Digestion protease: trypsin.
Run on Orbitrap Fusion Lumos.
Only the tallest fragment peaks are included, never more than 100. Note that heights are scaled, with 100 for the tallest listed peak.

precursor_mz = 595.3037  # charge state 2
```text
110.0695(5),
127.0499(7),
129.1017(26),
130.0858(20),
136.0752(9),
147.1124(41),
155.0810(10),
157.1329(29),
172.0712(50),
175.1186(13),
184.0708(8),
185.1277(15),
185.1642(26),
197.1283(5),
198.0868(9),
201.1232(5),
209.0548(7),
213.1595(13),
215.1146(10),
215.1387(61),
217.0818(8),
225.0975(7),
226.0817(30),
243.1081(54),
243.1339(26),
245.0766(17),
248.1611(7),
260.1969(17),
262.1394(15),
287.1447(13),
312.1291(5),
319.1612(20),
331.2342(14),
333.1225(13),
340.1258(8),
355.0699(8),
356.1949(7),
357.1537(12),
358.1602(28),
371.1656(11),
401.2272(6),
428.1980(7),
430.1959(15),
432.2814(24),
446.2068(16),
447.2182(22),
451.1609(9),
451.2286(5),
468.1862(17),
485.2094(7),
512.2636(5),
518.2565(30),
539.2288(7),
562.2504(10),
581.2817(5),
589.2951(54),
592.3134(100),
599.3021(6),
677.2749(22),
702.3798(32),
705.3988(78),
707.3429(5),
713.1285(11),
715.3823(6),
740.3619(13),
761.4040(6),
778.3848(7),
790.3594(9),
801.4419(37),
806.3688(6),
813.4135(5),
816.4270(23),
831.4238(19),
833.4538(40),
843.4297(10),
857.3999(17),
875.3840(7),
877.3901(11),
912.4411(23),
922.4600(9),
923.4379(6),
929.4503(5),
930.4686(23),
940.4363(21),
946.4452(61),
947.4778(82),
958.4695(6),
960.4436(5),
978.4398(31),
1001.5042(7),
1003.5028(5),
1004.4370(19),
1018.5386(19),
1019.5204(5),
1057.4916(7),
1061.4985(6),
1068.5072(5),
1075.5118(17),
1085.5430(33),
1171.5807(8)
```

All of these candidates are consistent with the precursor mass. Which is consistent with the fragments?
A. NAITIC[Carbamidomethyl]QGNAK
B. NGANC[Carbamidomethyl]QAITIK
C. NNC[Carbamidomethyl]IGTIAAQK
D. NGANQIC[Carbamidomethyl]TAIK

(D)
b and y ions matched: 1 for A, 7 for B, 1 for C and 12 for D.

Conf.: high, 99%
Annotation:
129.1017 → y(1)-H2O
130.0858 → y(1)-NH3
147.1124 → y(1)
172.0712 → b(2)
215.1146 → a(3)
225.0975 → b(3)-H2O
226.0817 → b(3)-NH3
243.1081 → b(3)
260.1969 → y(2)
331.2342 → y(3)
333.1225 → int. C[Carbamidomethyl]TA
340.1258 → b(4)-NH3
356.1949 → int. NQI
357.1537 → b(4)
371.1656 → int. GANQ
432.2814 → y(4)
446.2068 → int. IC[Carbamidomethyl]TA
468.1862 → b(5)-NH3
485.2094 → b(5)
592.3134 → y(5)
705.3988 → y(6)
816.4270 → y(7)-NH3
833.4538 → y(7)
930.4686 → y(8)-NH3
1001.5042 → y(9)-NH3
1018.5386 → y(9)